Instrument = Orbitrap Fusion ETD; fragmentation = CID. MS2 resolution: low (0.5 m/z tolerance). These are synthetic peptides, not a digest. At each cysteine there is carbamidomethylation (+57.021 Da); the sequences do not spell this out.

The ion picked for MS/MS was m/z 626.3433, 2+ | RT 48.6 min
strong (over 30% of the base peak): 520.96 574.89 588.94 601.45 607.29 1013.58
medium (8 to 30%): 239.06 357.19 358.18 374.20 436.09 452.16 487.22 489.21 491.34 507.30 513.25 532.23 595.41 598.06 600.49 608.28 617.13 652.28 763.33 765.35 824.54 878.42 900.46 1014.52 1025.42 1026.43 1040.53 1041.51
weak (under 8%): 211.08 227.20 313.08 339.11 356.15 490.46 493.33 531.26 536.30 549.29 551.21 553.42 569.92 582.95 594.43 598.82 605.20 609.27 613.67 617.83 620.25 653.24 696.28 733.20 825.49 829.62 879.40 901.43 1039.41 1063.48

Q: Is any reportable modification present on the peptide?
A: Yes. Modification list: oxidation on M3.

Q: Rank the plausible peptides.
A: IIM[+15.9949]ILYHLYG [0.99]

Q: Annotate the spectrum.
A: 239.06: y(2) | 489.21: y(4) | 652.28: y(5) | 765.35: y(6) | 878.42: y(7) | 1025.42: y(8) | 513.25: y(8) 2+ | 569.92: y(9) 2+ | 227.20: b(2) | 374.20: b(3) | 487.22: b(4) | 600.49: b(5) | 763.33: b(6) | 900.46: b(7) | 1013.58: b(8) | 507.30: b(8) 2+ | 588.94: b(9) 2+ | 356.15: b(3)-H2O | 357.19: b(3)-NH3 | 617.13: p-H2O 2+ | 653.24: y(5) M+1 | 879.40: y(7) M+1 | 901.43: b(7) M+1 | 1014.52: b(8) M+1 | 1026.43: y(8) M+1

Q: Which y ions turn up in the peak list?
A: y2, y4, y5, y6, y7, y8 and y9.